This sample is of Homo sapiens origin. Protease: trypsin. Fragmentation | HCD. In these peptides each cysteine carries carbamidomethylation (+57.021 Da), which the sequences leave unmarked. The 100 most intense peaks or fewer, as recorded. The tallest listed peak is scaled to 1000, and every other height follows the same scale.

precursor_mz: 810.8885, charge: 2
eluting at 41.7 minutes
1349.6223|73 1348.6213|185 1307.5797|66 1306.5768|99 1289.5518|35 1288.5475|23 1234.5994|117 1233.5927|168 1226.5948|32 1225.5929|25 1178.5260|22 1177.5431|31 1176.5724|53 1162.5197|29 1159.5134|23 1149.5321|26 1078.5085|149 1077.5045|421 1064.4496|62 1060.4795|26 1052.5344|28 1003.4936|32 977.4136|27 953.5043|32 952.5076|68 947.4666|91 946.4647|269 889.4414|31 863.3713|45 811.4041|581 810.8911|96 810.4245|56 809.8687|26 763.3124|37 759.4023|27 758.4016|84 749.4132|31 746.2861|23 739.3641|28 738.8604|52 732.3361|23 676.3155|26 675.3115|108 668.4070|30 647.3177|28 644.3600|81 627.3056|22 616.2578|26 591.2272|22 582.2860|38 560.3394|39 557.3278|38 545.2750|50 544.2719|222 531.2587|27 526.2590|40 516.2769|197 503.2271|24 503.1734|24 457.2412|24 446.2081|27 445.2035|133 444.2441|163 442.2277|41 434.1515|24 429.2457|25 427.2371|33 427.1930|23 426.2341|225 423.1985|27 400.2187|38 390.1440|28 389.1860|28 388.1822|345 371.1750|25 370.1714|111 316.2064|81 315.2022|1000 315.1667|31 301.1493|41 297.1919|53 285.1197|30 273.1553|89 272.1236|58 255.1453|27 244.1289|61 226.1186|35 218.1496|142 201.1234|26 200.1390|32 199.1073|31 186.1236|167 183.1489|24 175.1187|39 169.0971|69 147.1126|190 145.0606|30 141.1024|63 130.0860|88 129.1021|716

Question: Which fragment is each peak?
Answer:
| m/z | ion |
|---|---|
| 129.1021 | y1-18 |
| 130.0860 | y1-17 |
| 141.1024 | internal PA-28 |
| 145.0606 | b2 |
| 147.1126 | y1 |
| 169.0971 | internal PA |
| 186.1236 | internal GK |
| 200.1390 | y2-18 |
| 201.1234 | y2-17 |
| 218.1496 | y2 |
| 244.1289 | internal KD |
| 255.1453 | b3-18 |
| 272.1236 | internal DGV |
| 273.1553 | b3 |
| 297.1919 | y3-18 |
| 301.1493 | internal GKD |
| 315.1667 | internal NSI |
| 315.2022 | y3 |
| 316.2064 | y3 isotope |
| 370.1714 | b4-18 |
| 371.1750 | b4-18 isotope |
| 388.1822 | b4 |
| 389.1860 | b4 isotope |
| 390.1440 | internal GMNS |
| 400.2187 | internal KDGV |
| 426.2341 | y4-18 |
| 427.1930 | b5-18 |
| 427.2371 | y4-18 isotope |
| 434.1515 | internal MGMN |
| 444.2441 | y4 |
| 445.2035 | b5 |
| 446.2081 | internal MNSI |
| 516.2769 | a6 |
| 526.2590 | b6-18 |
| 544.2719 | b6 |
| 545.2750 | b6 isotope |
| 557.3278 | y5 |
| 644.3600 | y6 |
| 647.3177 | a7 |
| 675.3115 | b7 |
| 676.3155 | b7 isotope |
| 732.3361 | b8 |
| 738.8604 | y14(2+) |
| 739.3641 | y14(2+) isotope |
| 758.4016 | y7 |
| 759.4023 | y7 isotope |
| 810.8911 | precursor(2+) |
| 863.3713 | b9 |
| 889.4414 | y8 |
| 946.4647 | y9 |
| 947.4666 | y9 isotope |
| 977.4136 | b10 |
| 1060.4795 | y10-17 |
| 1064.4496 | b11 |
| 1077.5045 | y10 |
| 1078.5085 | y10 isotope |
| 1159.5134 | b12-18 |
| 1176.5724 | y11 |
| 1233.5927 | y12 |
| 1234.5994 | y12 isotope |
| 1289.5518 | b13-17 |
| 1306.5768 | b13 |
| 1307.5797 | b13 isotope |
| 1348.6213 | y13 |
| 1349.6223 | y13 isotope |

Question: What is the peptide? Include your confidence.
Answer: SGKDGVMGMNSIEPAK, probability 99%

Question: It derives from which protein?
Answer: Solute carrier family 2, facilitated glucose transporter member 14 (SLC2A14, Q8TDB8), residues 499 to 514.